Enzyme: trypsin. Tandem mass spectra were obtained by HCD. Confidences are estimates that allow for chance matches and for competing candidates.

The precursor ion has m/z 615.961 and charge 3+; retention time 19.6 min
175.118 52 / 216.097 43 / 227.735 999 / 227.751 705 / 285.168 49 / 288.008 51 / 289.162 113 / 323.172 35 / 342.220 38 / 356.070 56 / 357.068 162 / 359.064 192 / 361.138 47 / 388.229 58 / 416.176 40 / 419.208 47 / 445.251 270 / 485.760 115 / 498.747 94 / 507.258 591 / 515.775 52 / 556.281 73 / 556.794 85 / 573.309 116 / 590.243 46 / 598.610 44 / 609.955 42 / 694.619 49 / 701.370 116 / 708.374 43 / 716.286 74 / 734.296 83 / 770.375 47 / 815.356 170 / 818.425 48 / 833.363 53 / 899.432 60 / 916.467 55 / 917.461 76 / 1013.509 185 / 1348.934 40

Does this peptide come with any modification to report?
None to report.

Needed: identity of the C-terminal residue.
Residue: arginine (R).

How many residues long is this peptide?
The peptide has 19 residues.

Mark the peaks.
  507.258 y10^2
  445.251 y5
  1013.509 y10
  815.356 b9-H2O
  573.309 y6
  701.370 y7
  289.162 y3
  498.747 y10-NH3^2
  556.794 y11^2
  734.296 b8
  716.286 b8-H2O
  556.281 y6-NH3
  899.432 y9-NH3
  388.229 y4
  916.467 y9
  833.363 b9
  175.118 y1
  361.138 b4
  590.243 b6
  216.097 internal SQ
  609.955 precursor-H2O^3
  416.176 internal ETQG

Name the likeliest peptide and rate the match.
SGSETQGSVPSQQQGVGGR
Confidence in the match: 99%